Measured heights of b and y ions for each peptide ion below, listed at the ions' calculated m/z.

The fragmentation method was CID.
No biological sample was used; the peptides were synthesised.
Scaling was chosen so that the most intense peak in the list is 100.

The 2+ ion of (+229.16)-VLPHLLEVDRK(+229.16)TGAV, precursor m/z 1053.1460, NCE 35
329.239	15	b1
442.323	37	b2
539.375	4	b3
602.348	2	y9++
623.374	4	b9++
658.890	2	y10++
676.434	22	b4
701.424	6	b10++
704.450	6	y5
715.432	9	y11++
783.962	19	y12++
789.518	31	b5
832.488	52	y13++
860.552	100	y6
880.053	20	b11++
889.030	43	y14++
902.602	15	b6
930.577	9	b12++
959.088	20	b13++
975.578	44	y7
994.607	44	b14++
1031.645	30	b7
1074.647	22	y8
1130.714	7	b8
1203.689	13	y9
1245.740	70	b9
1316.774	15	y10
1401.842	6	b10
1429.858	9	y11
1566.917	4	y12
1663.969	56	y13
1759.099	2	b11
1777.053	11	y14

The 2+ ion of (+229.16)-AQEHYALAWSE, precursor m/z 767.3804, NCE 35
235.092	1	y2
301.207	1	b1
421.172	7	y3
429.266	16	b2
465.238	36	b6++
492.209	4	y4
521.780	78	b7++
553.251	1	y9++
557.298	100	b8++
558.308	38	b3
605.293	6	y5
617.280	33	y10++
650.338	44	b9++
676.330	5	y6
693.854	53	b10++
695.367	14	b4
839.393	4	y7
858.431	14	b5
929.468	20	b6
976.452	2	y8
1042.552	23	b7
1113.589	33	b8
1233.553	2	y10

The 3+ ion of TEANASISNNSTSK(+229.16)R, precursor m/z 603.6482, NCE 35
231.098	17	b2
302.135	6	b3
310.208	2	y3++
360.732	2	y4++
404.248	2	y5++
416.178	6	b4
461.269	4	y6++
487.215	12	b5
518.291	13	y7++
532.377	4	y2
561.807	71	y8++
574.247	8	b6
618.349	35	y9++
619.409	23	y3
661.865	100	y10++
687.331	4	b7
697.383	33	y11++

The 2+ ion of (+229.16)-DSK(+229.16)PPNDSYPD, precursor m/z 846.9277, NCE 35
345.197	8	b1
432.229	1	b2
549.321	6	b6++
606.835	100	b7++
650.351	31	b8++
674.833	3	y10++
710.263	3	y6
731.883	74	b9++
780.409	14	b10++
789.487	35	b3
807.316	5	y7
886.540	2	b4
904.368	21	y8
1097.635	1	b6
1212.662	2	b7
1299.694	2	b8
1348.658	7	y10
1462.758	5	b9

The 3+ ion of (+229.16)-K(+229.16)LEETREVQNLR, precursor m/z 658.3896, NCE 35
288.203	3	y2
294.218	2	b1++
350.760	2	b2++
402.246	2	y3
415.281	6	b3++
457.762	2	y7++
479.802	5	b4++
508.286	100	y8++
530.305	5	y4
572.807	17	y9++
587.428	19	b1
608.377	8	b6++
629.373	14	y5
637.328	8	y10++
672.898	6	b7++
693.870	2	y11++
700.512	4	b2
722.432	2	b8++
758.416	10	y6
786.461	4	b9++
829.555	22	b3
843.483	34	b10++
900.025	26	b11++
914.517	1	y7
958.597	34	b4
1015.564	2	y8

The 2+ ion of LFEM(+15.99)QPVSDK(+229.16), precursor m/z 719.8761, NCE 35
261.160	1	b2
376.276	40	y1
387.732	6	y5++
390.202	2	b3
451.761	4	y6++
491.303	11	y2
525.279	10	y7++
537.238	7	b4
578.335	27	y3
589.800	7	y8++
663.334	1	y9++
665.296	37	b5
677.403	9	y4
762.349	1	b6
774.456	100	y5
861.417	9	b7
902.514	12	y6
948.450	5	b8
1049.550	4	y7
1063.476	26	b9
1178.592	2	y8

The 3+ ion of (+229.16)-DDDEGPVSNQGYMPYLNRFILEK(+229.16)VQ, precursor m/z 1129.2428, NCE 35
345.197	13	b1
460.224	30	b2
575.251	93	b3
603.403	28	y3
631.395	1	y8++
688.417	4	y9++
704.294	38	b4
732.445	15	y4
744.959	4	y10++
761.315	23	b5
845.529	27	y5
858.368	8	b6
875.017	20	y12++
940.537	23	y13++
957.436	34	b7
958.613	15	y6
1022.069	14	y14++
1044.468	13	b8
1050.579	23	y15++
1105.682	32	y7
1114.609	35	y16++
1141.023	10	b18++
1158.511	4	b9
1171.630	11	y17++
1215.146	51	y18++
1261.783	4	y8
1264.680	3	y19++
1271.099	11	b20++
1286.570	7	b10
1313.207	30	y20++
1327.642	28	b21++
1341.717	97	y21++
1343.591	10	b11
1375.826	6	y9
1392.163	11	b22++
1406.239	100	y22++
1463.752	25	y23++
1488.910	4	y10
1506.655	28	b12
1521.266	32	y24++
1570.792	11	b23++
1620.326	8	b24++
1637.695	18	b13
1734.748	4	b14
1749.026	17	y12
1880.067	3	y13
1897.811	6	b15

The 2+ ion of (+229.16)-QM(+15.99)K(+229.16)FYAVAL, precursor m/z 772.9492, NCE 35
358.229	4	b1
505.264	7	b2
586.831	15	b5++
622.349	38	b6++
671.883	67	b7++
707.402	100	b8++
1009.591	1	b4
1040.634	2	y7
1172.654	1	b5
1187.670	2	y8
1243.691	1	b6

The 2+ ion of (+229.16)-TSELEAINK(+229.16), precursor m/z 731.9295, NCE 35
331.218	22	b1
376.276	34	y1
418.250	13	b2
490.319	85	y2
547.292	80	b3
603.403	49	y3
660.377	50	b4
674.440	100	y4
789.419	96	b5
803.482	51	y5
860.456	82	b6
916.567	65	y6
973.540	64	b7
1045.609	15	y7
1087.583	29	b8
1132.641	44	y8

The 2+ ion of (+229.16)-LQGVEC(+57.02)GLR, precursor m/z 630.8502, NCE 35
288.203	1	y2
343.254	48	b1
345.224	7	y3
395.697	1	y7++
459.727	3	y8++
471.313	41	b2
505.255	89	y4
528.334	44	b3
733.366	8	y6
756.445	100	b5
790.388	50	y7
916.476	17	b6
918.446	48	y8
973.497	36	b7
1086.582	32	b8